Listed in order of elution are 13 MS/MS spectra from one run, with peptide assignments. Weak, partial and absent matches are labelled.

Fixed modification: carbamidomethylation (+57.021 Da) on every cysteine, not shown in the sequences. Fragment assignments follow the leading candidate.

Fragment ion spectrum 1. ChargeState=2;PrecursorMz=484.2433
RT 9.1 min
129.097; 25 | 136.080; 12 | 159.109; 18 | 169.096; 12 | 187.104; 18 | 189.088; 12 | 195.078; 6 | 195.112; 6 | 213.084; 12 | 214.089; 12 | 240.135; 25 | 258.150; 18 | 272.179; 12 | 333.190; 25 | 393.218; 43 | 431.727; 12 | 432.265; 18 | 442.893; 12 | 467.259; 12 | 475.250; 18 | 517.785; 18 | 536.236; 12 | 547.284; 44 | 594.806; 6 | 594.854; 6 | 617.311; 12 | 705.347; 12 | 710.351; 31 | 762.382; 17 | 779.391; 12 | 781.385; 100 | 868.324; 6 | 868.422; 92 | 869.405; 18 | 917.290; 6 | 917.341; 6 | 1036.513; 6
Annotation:
- b2-H2O+, 169.096
- b2+, 187.104
- b3-H2O+, 240.135
- b3+, 258.150
- y3+, 333.190
- y4+, 432.265
- precursor-H2O++, 475.250
- b5+, 536.236
- y5+, 547.284
- y6+, 710.351
- y7+, 781.385
- y8+, 868.422
Top candidate: VSAYDVGTR
ID confidence: 90%

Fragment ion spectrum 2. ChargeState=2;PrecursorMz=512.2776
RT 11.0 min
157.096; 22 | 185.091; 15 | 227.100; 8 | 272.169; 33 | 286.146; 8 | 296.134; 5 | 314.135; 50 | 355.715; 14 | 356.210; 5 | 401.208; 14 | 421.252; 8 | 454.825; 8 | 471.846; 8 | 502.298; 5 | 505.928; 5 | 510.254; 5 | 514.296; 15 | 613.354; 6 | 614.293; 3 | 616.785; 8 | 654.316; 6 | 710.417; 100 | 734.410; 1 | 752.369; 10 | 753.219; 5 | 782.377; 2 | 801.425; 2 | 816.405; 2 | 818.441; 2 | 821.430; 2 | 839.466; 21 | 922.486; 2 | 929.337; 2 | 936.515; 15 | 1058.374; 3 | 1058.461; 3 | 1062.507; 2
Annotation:
- a2+, 157.096
- b2+, 185.091
- internal PE, 227.100
- y2+, 272.169
- b3+, 314.135
- y6++, 355.715
- y3+, 401.208
- b5+, 510.254
- y4+, 514.296
- y6+, 710.417
- b7+, 752.369
- y7+, 839.466
- y8+, 936.515
Top candidate: SPEPVIEPR
ID confidence: 99%

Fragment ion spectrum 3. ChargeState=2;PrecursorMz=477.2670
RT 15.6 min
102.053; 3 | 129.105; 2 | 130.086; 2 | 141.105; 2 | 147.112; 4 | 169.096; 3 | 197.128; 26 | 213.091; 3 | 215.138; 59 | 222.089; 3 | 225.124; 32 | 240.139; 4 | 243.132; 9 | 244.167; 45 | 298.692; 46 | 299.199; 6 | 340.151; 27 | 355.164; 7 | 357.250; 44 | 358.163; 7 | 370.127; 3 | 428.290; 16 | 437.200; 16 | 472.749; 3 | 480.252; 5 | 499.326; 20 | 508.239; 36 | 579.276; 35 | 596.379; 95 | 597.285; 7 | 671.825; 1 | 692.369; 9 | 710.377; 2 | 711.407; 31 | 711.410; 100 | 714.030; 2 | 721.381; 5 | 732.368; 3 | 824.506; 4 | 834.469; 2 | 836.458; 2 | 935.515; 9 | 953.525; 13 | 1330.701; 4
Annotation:
- y1-NH3+, 130.086
- y1+, 147.112
- a2+, 215.138
- b2-H2O+, 225.124
- b2+, 243.132
- y2+, 244.167
- y6++, 298.692
- b3-H2O+, 340.151
- internal DPAA, 355.164
- y3+, 357.250
- b3+, 358.163
- y4+, 428.290
- b4-H2O+, 437.200
- y5+, 499.326
- b5-H2O+, 508.239
- b6-H2O+, 579.276
- y6+, 596.379
- b6+, 597.285
- b7-H2O+, 692.369
- b7+, 710.377
- y7+, 711.407
Top candidate: EIDPAALPK
ID confidence: 99%

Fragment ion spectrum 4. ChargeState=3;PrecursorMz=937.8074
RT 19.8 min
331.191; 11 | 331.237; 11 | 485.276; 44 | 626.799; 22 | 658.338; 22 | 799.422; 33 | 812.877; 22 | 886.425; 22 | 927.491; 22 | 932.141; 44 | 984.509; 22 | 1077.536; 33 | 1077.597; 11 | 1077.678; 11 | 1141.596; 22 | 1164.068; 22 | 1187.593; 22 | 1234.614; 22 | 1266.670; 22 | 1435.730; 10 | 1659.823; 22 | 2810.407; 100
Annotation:
- y3+, 331.191
- y5+, 485.276
- b12++, 626.799
- b6+, 658.338
- y8+, 799.422
- b15++, 812.877
- b16++, 886.425
- y9+, 927.491
- precursor-NH3+++, 932.141
- y18++, 984.509
- y20++, 1077.536
- y21++, 1141.596
- b21++, 1164.068
- y22++, 1234.614
Top candidate: ASANWKGETGHIDKEFLQSNLPGPSK
ID confidence: 90%

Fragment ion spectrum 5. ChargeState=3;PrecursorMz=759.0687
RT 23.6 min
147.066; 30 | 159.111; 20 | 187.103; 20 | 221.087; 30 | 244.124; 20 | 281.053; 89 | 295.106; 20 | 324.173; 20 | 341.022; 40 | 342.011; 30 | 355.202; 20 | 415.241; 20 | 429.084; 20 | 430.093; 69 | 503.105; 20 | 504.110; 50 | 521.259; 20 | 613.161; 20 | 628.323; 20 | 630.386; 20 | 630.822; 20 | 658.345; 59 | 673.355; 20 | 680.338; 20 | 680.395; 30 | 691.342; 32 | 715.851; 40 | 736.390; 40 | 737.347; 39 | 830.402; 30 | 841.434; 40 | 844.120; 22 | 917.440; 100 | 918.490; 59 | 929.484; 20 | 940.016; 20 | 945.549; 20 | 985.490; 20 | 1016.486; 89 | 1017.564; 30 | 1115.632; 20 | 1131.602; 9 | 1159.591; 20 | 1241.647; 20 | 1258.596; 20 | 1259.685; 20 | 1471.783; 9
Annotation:
- y4-NH3++, 244.124
- y6+, 658.345
- b6-NH3+, 673.355
- y8+, 830.402
- y16-NH3++, 841.434
- y9+, 917.440
- b8+, 918.490
- y10+, 1016.486
- b9+, 1017.564
- b10+, 1131.602
- b11+, 1259.685
Top candidate: LGDKYIDLVNKVSGDGPISER
ID confidence: 90%

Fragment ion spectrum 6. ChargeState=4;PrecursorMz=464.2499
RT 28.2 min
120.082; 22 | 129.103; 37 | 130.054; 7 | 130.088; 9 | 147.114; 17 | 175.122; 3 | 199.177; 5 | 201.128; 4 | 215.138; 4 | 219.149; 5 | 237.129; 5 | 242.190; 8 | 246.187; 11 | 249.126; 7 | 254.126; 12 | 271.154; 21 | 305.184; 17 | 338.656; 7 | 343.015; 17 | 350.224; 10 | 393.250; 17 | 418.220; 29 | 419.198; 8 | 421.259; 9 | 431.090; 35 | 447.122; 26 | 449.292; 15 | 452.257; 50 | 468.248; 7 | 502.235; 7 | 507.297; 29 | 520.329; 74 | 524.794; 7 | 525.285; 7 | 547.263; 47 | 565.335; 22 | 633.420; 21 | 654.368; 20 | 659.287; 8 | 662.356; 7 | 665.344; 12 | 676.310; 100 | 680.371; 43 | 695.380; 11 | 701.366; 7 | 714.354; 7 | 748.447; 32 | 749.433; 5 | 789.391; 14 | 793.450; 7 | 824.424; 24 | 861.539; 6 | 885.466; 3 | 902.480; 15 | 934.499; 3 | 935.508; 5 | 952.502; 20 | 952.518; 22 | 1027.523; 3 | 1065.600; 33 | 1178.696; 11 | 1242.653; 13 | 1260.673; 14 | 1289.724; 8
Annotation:
- Imm-F, 120.082
- y1-H2O+, 129.103
- y1-NH3+, 130.088
- y1+, 147.114
- internal IK, 242.190
- y2+, 246.187
- b2-NH3+, 254.126
- b2+, 271.154
- b5++, 338.656
- y3+, 393.250
- b3+, 418.220
- y8-NH3++, 468.248
- y4+, 507.297
- y9-NH3++, 524.794
- b4+, 547.263
- y11++, 654.368
- b5-NH3+, 659.287
- b11-H2O++, 665.344
- b5+, 676.310
- y6+, 695.380
- b6+, 789.391
- y7+, 824.424
- b7-NH3+, 885.466
- b7+, 902.480
- y8-H2O+, 934.499
- y8+, 952.502
- y9+, 1065.600
- y10+, 1178.696
- b10-H2O+, 1242.653
- b10+, 1260.673
- y11-H2O+, 1289.724
Top candidate: NRFEEIIKETSNFVK
ID confidence: 99%

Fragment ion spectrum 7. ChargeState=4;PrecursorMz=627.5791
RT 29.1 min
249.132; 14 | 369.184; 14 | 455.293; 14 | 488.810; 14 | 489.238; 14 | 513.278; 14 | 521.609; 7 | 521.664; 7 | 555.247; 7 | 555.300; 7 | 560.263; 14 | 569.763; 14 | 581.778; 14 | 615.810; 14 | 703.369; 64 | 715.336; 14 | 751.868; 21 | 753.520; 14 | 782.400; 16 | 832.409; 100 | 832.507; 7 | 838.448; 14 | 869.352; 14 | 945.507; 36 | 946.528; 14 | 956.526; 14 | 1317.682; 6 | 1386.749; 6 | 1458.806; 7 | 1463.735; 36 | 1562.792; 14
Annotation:
- y4+, 489.238
- b5+, 513.278
- b14+++, 521.609
- b11-H2O++, 615.810
- y6+, 703.369
- y7+, 832.409
- b15++, 838.448
- y8+, 945.507
- b9+, 956.526
- b12-H2O+, 1317.682
- b13+, 1463.735
- b14+, 1562.792
Top candidate: KANAQLAMKEYSQVIETLNEAR
ID confidence: 90%

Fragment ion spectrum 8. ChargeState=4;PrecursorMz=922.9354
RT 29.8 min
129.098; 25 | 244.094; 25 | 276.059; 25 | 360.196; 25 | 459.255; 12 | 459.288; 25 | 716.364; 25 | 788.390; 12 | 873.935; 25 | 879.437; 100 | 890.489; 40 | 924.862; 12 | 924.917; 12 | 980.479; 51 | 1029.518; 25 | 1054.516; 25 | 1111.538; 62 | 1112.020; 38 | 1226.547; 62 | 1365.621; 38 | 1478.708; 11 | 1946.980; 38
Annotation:
- internal QD, 244.094
- y3+, 360.196
- y6+, 716.364
- y7+, 879.437
- b7+, 890.489
- y8+, 980.479
- y9+, 1111.538
- y10+, 1226.547
- b17+, 1946.980
Top candidate: LNKDYQKPWFGVNAEGVCDLQDMTYQEVANR
ID confidence: 90%

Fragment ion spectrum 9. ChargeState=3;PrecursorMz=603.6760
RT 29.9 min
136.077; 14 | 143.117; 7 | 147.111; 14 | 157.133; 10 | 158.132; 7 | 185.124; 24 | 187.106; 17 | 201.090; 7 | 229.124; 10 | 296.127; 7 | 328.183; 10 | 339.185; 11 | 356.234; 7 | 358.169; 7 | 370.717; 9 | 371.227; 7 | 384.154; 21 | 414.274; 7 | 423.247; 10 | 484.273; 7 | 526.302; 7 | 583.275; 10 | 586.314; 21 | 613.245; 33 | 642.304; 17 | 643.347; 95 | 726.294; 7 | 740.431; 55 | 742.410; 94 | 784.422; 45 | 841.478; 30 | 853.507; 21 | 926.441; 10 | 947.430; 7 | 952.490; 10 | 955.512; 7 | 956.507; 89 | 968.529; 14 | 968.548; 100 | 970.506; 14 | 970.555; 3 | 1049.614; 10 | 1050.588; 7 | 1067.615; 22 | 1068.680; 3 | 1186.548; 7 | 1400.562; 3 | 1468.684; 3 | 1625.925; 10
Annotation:
- Imm-Y, 136.077
- y1+, 147.111
- a2+, 157.133
- b2+, 185.124
- internal IDV, 328.183
- b7++, 370.717
- internal KIE, 371.227
- internal GYY, 384.154
- y9-H2O++, 526.302
- y4+, 586.314
- y5+, 643.347
- b7+, 740.431
- y6+, 742.410
- y7+, 841.478
- b8+, 853.507
- y8+, 956.507
- b9+, 968.548
- b10-H2O+, 1049.614
- b10-NH3+, 1050.588
- b10+, 1067.615
Top candidate: AINKIEAIDVVGYYIK
ID confidence: 90%

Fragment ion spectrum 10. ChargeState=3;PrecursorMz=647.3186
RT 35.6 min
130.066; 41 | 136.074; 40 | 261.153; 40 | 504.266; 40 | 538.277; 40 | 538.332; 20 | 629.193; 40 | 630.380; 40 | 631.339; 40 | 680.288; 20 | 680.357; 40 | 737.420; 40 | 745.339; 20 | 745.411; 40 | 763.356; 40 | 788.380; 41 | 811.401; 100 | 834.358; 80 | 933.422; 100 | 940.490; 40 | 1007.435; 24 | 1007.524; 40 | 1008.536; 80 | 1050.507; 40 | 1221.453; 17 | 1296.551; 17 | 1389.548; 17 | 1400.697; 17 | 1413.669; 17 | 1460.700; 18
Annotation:
- Imm-Y, 136.074
- y9++, 504.266
- y6+, 680.357
- y7+, 811.401
- b6+, 834.358
- b7+, 933.422
- y9+, 1007.524
Top candidate: TFHDFWVPVMAEIGYK
ID confidence: 90%

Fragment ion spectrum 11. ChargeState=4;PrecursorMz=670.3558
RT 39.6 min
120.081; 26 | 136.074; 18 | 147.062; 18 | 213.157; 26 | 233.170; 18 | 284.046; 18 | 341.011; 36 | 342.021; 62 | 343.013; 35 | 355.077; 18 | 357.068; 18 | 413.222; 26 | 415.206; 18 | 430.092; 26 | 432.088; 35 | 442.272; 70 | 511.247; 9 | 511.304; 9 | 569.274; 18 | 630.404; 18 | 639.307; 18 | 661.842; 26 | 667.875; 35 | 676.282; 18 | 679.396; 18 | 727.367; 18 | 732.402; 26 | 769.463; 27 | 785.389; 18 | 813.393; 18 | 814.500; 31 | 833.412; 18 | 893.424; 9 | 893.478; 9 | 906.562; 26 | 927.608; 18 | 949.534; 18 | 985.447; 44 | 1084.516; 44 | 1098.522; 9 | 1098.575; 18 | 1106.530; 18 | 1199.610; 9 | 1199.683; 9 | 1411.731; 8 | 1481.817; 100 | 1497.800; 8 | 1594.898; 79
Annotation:
- Imm-F, 120.081
- b2+, 213.157
- y4+, 442.272
- y12++, 667.875
- b8+, 727.367
- y13-H2O++, 732.402
- precursor+++, 893.478
- y8+, 906.562
- b10+, 985.447
- b11+, 1084.516
- y13+, 1481.817
- y14+, 1594.898
Top candidate: IVAEAGEGEEVLFAELDHTLLPAVR
ID confidence: 90%

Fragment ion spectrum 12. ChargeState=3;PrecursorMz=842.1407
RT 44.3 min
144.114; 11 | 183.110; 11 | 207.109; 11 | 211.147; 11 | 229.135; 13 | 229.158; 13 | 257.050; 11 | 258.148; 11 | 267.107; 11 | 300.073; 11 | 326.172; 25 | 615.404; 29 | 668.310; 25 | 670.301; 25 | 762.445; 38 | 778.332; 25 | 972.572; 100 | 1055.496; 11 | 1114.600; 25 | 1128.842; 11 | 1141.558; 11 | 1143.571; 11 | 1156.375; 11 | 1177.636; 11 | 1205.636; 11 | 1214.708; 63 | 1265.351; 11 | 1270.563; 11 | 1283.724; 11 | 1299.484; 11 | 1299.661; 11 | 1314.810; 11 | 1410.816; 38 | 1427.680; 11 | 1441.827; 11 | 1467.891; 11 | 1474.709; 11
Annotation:
- y2-NH3+, 258.148
- internal DIP, 326.172
- y7+, 762.445
- y9+, 972.572
- b11+, 1114.600
- y11+, 1214.708
- y13+, 1410.816
Top candidate: STTLGDLVVDIPVELPLSLSSIQK
ID confidence: 60%

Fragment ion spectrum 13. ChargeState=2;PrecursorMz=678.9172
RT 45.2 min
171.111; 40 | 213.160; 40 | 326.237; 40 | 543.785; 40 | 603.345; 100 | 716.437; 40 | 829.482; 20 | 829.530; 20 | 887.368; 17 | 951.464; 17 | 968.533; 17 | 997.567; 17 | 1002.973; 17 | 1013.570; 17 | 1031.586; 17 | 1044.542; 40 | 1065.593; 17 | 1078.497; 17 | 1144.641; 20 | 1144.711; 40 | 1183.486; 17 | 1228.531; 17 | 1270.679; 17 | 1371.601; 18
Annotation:
- b2+, 213.160
- y5+, 603.345
- y6+, 716.437
- y7+, 829.530
- y9-H2O+, 1013.570
- y9+, 1031.586
Top candidate: IVIMALLELVSR
ID confidence: 90%

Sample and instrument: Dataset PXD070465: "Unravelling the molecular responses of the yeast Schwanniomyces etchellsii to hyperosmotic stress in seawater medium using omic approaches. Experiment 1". Experimental condition: organism: Schwanniomyces etchellsii; strain: CECT 11406; material: yeast cells. Proteins were cut into peptides with trypsin. Instrument used: TripleTOF 6600+.